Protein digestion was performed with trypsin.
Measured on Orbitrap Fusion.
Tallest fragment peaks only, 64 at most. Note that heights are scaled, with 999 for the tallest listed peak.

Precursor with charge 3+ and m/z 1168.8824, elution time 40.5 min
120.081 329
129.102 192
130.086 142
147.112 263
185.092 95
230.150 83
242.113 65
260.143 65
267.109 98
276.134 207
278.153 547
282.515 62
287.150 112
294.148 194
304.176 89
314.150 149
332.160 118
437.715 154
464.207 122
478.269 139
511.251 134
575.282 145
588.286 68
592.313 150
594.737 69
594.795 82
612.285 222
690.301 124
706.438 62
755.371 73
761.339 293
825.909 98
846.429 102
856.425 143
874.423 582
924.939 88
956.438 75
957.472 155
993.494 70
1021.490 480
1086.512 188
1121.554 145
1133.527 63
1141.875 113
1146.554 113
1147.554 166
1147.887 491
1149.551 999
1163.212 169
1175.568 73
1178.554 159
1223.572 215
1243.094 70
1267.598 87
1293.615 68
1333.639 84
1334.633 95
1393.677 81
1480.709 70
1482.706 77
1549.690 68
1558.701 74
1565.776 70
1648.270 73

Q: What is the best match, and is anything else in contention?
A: FRC(+57.02)PEALFQPSFLGM(+15.99)EANGIHETTYNSIMK [99%]

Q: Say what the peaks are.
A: imm(F) at 120.081, y1-H2O at 129.102, y1-NH3 at 130.086, y1 at 147.112, PS internal at 185.092, y2-H2O at 260.143, HE internal at 267.109, FQ internal at 276.134, y2 at 278.153, b2-NH3 at 287.150, b2 at 304.176, PSF-H2O internal at 314.150, PSF internal at 332.160, b7²⁺ at 437.715, b3 at 464.207, y4 at 478.269, b8²⁺ at 511.251, b9²⁺ at 575.282, y5 at 592.313, y10²⁺ at 612.285, b5 at 690.301, y6 at 755.371, b6 at 761.339, b14²⁺ at 825.909, a7 at 846.429, y7 at 856.425, b7 at 874.423, y17²⁺ at 956.438, y8 at 957.472, a8 at 993.494, b8 at 1021.490, y9 at 1086.512, a9 at 1121.554, y21-CH4SO²⁺ at 1146.554, p-CH4SO³⁺ at 1147.554, p-CH4SO³⁺ isotope at 1147.887, b9 at 1149.551, p-NH3³⁺ at 1163.212, y21²⁺ at 1178.554, y10 at 1223.572, b11 at 1333.639, b11 isotope at 1334.633, y12 at 1393.677, b12 at 1480.709

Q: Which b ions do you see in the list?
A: b2, b3, b5, b6, b7, b8, b9, b11, b12 and b14.

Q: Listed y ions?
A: y1, y2, y4, y5, y6, y7, y8, y9, y10, y12, y17 and y21.

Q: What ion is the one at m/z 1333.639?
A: The ion b11 accounts for m/z 1333.639: the first 11 residues (FRCPEALFQPS), charge 1+.